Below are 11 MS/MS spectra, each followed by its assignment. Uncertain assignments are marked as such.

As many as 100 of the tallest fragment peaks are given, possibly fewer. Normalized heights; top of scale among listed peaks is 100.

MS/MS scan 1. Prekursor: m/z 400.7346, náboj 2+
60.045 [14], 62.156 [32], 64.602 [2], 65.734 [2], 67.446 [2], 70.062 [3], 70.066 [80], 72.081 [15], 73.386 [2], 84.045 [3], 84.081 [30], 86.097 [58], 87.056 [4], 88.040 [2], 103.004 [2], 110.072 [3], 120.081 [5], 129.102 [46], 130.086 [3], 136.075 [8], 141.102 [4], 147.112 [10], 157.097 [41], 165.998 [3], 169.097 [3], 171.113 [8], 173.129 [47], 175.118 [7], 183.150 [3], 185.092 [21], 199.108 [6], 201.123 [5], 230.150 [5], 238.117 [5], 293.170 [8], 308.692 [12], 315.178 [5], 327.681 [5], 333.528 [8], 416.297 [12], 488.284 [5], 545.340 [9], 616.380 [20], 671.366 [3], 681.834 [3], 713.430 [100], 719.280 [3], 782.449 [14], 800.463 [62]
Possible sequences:
* SPAELRK [98%]
Formula: C34H61N11O11; Bonds covered: 5 of 6; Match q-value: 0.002; Taxon: Arabidopsis thaliana; Neutral mass: 799.455 Da; Order taken from the database: L5-R6
Identified fragments:
60.05	a1
70.07	imm P
84.05	imm E-H2O
84.08	imm K-NH3
86.10	imm L/I
129.10	y1-H2O
130.09	y1-NH3
141.10	int. PA-CO
147.11	y1
157.10	a2
169.10	int. PA
185.09	b2
238.12	b3-H2O
308.69	y5²⁺
327.68	b6²⁺
416.30	y3
545.34	y4
616.38	y5
713.43	y6
800.46	precursor

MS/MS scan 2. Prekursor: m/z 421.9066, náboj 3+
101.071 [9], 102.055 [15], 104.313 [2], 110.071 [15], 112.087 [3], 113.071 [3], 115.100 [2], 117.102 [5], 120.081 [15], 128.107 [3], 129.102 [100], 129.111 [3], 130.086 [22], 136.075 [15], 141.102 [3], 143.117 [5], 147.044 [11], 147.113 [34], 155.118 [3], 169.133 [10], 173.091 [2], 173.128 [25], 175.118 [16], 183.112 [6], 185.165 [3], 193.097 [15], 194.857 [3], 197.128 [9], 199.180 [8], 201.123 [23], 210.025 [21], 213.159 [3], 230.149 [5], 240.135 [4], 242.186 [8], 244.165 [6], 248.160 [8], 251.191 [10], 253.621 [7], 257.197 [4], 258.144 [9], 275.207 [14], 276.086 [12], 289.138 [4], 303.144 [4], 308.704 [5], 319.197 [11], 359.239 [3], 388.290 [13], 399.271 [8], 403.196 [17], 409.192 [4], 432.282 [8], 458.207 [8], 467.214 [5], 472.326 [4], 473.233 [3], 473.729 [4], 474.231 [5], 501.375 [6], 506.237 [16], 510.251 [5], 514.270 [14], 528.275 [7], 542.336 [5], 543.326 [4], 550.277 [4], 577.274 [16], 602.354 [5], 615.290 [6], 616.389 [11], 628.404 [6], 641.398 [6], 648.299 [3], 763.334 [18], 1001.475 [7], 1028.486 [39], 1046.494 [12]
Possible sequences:
* YRE[Carbamidomethyl]AADLIKK [70%]
* [Carbamidomethyl]-YREAADLIKK [5%]
Neutral mass: 1262.698 Da
Identified fragments for the leading candidate:
112.09	imm R-NH3
129.10	y1-H2O
129.11	imm R
130.09	y1-NH3
136.08	imm Y
147.11	y1
251.19	y4²⁺
253.62	b3²⁺
257.20	y2-H2O
275.21	y2
289.14	b4²⁺
303.14	b2-NH3
308.70	y5²⁺
388.29	y3
501.38	y4
506.24	b3
577.27	b4
763.33	b6

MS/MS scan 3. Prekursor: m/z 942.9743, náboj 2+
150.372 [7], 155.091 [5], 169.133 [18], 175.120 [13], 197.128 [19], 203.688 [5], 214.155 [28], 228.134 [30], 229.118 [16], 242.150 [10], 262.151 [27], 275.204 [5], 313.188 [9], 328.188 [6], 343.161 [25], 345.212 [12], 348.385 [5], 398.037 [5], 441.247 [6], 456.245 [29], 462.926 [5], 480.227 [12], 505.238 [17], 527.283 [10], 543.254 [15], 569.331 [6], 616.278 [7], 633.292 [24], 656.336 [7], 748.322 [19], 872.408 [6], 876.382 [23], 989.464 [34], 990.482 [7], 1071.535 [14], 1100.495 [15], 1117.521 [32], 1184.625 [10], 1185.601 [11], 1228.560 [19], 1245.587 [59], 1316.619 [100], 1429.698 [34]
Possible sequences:
* IDVQLAQQLQN[Deamidated]QQDSR [95%]
Formula: C77H129N25O30; Bonds covered: 13 of 15; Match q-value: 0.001; Neutral mass: 1883.934 Da; Order taken from the database: I1-D2, Q13-D14
Identified fragments:
175.12	y1
214.16	int. QL-CO
228.13	int. VQ
229.12	b2
242.15	int. QL
262.15	y2
313.19	int. QLA
328.19	b3
343.16	int. DVQ
441.25	int. QLAQ
456.25	b4
505.24	y4
569.33	b5
616.28	y5-NH3
633.29	y5
748.32	y6
876.38	y7
989.46	y8
1100.50	y9-NH3
1117.52	y9
1228.56	y10-NH3
1245.59	y10
1316.62	y11
1429.70	y12

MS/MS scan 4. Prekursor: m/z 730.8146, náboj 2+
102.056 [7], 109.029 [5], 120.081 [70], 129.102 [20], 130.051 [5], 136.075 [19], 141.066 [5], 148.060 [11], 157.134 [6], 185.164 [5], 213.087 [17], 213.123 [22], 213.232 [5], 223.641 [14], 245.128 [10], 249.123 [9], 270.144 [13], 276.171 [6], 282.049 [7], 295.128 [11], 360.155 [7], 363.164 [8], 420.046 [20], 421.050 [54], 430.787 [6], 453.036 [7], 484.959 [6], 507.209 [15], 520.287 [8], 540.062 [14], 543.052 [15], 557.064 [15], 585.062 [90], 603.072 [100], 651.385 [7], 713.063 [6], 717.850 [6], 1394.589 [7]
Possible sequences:
* TFNVFESEPDFE [85%]
Formula: C67H89N13O24; Bonds covered: 5 of 11; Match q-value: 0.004; Neutral mass: 1459.615 Da; Order taken from the database: T1-F2, V4-E8, P9-D10
Identified fragments:
102.06	imm E
120.08	imm F
130.05	y1-H2O
148.06	y1
249.12	b2
295.13	y2
363.16	b3
507.21	y4

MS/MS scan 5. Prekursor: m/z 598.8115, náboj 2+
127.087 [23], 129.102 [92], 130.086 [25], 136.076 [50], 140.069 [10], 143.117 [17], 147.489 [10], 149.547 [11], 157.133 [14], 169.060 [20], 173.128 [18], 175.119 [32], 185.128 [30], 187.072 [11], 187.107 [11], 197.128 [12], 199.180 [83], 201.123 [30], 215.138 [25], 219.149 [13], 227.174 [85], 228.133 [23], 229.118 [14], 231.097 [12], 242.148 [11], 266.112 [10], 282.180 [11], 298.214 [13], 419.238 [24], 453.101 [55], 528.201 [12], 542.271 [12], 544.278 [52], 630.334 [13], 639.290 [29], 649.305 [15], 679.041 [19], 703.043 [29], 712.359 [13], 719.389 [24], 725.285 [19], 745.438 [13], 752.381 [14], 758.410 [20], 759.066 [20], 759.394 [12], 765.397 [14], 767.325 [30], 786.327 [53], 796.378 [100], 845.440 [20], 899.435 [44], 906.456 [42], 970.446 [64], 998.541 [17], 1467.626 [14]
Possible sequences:
* LLALM[Oxidation]GM[Dioxidation]PFR [90%]
Formula: C53H89N13O14S2; Bonds covered: 7 of 9; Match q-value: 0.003; Taxon: Arabidopsis thaliana; Neutral mass: 1195.608 Da; Order taken from the database: G6-M7, P8-F9
Identified fragments:
175.12	y1
199.18	a2
227.17	b2
298.21	b3
419.24	y3
542.27	y9²⁺
639.29	y5
786.33	y6
970.45	y8

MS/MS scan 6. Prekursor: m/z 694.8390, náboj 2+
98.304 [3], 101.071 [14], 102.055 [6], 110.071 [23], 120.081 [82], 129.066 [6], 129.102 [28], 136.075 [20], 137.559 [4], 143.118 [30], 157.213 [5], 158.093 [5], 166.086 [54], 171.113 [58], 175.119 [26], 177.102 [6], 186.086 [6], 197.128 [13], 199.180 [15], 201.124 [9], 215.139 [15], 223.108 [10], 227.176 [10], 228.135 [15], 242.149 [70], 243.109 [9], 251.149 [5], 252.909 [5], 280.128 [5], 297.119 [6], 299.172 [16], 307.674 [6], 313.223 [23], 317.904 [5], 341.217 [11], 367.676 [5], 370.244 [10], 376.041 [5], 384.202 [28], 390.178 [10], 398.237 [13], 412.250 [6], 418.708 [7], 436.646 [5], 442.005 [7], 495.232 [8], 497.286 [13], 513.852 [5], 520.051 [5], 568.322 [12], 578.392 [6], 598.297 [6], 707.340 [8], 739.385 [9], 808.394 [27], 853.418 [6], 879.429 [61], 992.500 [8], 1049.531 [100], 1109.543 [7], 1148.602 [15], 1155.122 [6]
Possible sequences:
* VFHLAGNNQQGGF [99%]
Formula: C62H89N19O18; Bonds covered: 7 of 12; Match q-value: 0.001; Neutral mass: 1387.663 Da; Order taken from the database: V1-H3, G6-N7, N8-Q10
Identified fragments:
101.07	imm Q
110.07	imm H
120.08	imm F
166.09	y1
223.11	y2
242.15	int. LAG
243.11	int. AGN
280.13	y3
384.20	b3
390.18	y4-H2O
418.71	b8-NH3²⁺
497.29	b4
568.32	b5
739.39	b7
1109.54	b10

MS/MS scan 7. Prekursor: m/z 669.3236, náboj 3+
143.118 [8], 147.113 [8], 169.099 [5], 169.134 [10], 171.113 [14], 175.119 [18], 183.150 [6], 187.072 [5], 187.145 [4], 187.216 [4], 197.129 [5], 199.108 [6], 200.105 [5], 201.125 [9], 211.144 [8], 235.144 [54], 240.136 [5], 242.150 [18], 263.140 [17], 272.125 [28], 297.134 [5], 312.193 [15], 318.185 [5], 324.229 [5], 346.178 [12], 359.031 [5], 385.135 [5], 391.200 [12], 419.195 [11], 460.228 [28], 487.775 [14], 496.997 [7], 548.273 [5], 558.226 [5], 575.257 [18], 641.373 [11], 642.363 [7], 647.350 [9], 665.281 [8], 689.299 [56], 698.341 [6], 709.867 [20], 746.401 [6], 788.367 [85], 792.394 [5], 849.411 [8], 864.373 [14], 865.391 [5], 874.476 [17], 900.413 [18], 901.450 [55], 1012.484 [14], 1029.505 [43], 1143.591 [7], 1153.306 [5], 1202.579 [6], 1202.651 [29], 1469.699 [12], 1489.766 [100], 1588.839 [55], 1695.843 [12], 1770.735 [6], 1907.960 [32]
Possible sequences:
* YVTDGEAQIQIVNDNGNR [99%]
Formula: C83H132N26O32; Bonds covered: 10 of 17; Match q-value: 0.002; Neutral mass: 2004.949 Da; Order taken from the database: Y1-V2, T3-E6, A7-Q8, N15-N17
Identified fragments:
175.12	y1
187.07	int. GE
200.11	int. AQ
201.13	int. VT
235.14	a2
242.15	int. QI
263.14	b2
460.23	y4
558.23	y5-NH3
575.26	y5
665.28	b6
689.30	y6
788.37	y7
864.37	b8
901.45	y8
1012.48	y9-NH3
1029.51	y9

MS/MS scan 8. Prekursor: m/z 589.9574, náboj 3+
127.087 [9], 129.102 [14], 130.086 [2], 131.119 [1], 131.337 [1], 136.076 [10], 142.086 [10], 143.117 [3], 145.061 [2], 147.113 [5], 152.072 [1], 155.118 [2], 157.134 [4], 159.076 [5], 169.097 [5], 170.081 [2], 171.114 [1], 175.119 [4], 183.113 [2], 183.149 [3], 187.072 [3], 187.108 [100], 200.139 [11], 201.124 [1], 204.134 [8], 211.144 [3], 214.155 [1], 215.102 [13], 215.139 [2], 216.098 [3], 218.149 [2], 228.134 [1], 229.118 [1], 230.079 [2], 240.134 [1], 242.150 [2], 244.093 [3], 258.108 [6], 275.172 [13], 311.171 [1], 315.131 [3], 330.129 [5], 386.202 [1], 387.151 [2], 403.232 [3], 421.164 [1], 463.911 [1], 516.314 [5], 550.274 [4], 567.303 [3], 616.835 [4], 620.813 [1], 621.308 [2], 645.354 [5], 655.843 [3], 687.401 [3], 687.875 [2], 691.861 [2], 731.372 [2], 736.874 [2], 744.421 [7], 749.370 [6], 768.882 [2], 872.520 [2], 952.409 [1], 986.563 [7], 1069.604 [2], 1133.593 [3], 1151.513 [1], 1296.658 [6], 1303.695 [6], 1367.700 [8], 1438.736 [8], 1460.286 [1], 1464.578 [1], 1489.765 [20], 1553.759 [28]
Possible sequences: unidentified
Neutral mass: 1766.850 Da

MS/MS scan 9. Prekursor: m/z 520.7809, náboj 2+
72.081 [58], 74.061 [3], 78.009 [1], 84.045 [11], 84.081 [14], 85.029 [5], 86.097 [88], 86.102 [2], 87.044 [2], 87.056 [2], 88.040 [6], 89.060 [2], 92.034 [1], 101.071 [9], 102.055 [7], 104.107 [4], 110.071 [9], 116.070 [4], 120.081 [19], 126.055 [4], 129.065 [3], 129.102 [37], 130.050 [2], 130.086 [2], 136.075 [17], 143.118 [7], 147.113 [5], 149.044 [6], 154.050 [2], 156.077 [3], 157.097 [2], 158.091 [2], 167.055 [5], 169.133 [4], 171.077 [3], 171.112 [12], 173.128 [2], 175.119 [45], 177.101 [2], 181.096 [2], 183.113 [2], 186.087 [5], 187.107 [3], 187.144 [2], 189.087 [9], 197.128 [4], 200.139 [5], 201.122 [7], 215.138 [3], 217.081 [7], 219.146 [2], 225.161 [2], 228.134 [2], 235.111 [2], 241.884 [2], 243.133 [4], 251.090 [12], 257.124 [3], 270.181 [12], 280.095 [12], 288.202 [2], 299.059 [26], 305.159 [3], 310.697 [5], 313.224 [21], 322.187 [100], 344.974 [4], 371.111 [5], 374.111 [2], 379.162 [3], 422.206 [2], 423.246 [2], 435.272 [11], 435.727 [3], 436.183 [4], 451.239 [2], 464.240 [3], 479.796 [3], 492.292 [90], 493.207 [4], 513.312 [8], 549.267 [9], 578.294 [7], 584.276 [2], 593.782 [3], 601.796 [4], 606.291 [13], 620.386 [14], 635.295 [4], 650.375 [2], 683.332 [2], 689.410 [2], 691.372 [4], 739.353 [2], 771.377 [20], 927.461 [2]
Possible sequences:
* IGVC[Trioxidation]KGIFR [90%]
Formula: C45H77N13O13S; Bonds covered: 8 of 8; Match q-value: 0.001; Neutral mass: 1039.547 Da; Order taken from the database: none
Identified fragments:
72.08	imm V
84.08	imm K-NH3
86.10	imm L/I
120.08	imm F
129.10	int. GV-CO
143.12	a2
157.10	int. GV
158.09	y1-NH3
171.11	b2
175.12	y1
270.18	b3
280.10	int. C[Trioxidation]K
305.16	y2-NH3
310.70	y5²⁺
322.19	y2
379.16	int. VC[Trioxidation]K
435.27	y3
435.73	y7²⁺
436.18	int. GVC[Trioxidation]K
464.24	y8²⁺
492.29	y4
549.27	b5
578.29	a6
606.29	b6
620.39	y5
771.38	y6

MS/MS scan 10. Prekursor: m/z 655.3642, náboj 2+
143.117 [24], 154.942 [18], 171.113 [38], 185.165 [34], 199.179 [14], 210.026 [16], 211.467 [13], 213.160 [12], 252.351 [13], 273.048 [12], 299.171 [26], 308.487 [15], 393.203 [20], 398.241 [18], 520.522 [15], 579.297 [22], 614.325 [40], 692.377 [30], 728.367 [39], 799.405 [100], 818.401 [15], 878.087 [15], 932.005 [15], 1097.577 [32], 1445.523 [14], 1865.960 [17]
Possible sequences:
* VINALANPID[Carbamidomethyl]GR [35%]
Neutral mass: 1308.714 Da
Identified fragments:
185.17	a2
213.16	b2
299.17	int. INA
398.24	b4
614.33	y5
728.37	y6
799.41	y7
1097.58	y10

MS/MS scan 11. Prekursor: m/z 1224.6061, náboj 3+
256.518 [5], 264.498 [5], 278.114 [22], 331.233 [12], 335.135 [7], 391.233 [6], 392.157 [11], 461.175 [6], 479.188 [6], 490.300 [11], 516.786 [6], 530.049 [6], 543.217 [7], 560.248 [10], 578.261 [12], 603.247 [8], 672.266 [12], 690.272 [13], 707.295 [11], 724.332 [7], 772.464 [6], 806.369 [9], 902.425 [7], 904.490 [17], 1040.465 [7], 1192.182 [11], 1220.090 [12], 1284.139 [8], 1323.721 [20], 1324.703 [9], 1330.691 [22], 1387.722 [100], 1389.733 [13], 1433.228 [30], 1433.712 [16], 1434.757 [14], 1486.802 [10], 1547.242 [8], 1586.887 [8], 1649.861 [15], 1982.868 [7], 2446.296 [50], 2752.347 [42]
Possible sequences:
* NYGGSVEVLSVEGEDC[Carbamidomethyl]VVKYVGPESIGM[Oxidation]GIQAAIK with an M+1 precursor [90%]
Formula: C159H256N40O55S2; Bonds covered: 14 of 34; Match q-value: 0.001; Neutral mass: 3670.796 Da (M+1 peak); Order taken from the database: N1-Y2, S10-K19, P23-I26, G27-A32, A33-K35
Identified fragments:
278.11	b2
331.23	y3
335.14	b3
391.23	int. VKY
392.16	b4
461.18	b5-H2O
479.19	b5
490.30	int. VVKY
560.25	b6-H2O
578.26	b6
690.27	b7-NH3
707.30	b7
806.37	b8
902.43	b9-NH3
904.49	y9
1323.72	y14-CH4SO
1330.69	y13
1387.72	y14
1433.23	y27²⁺
1486.80	y15
1649.86	y16
2752.35	y26

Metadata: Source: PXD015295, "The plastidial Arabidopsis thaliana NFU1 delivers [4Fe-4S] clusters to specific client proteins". The sample analysed here came from Arabidopsis thaliana. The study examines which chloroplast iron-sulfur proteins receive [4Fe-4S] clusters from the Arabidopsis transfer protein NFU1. Digestion protease: trypsin. Mass spectrometer used: Q Exactive. Fragment m/z values are singly charged equivalents where a charge could be assigned, and as recorded otherwise.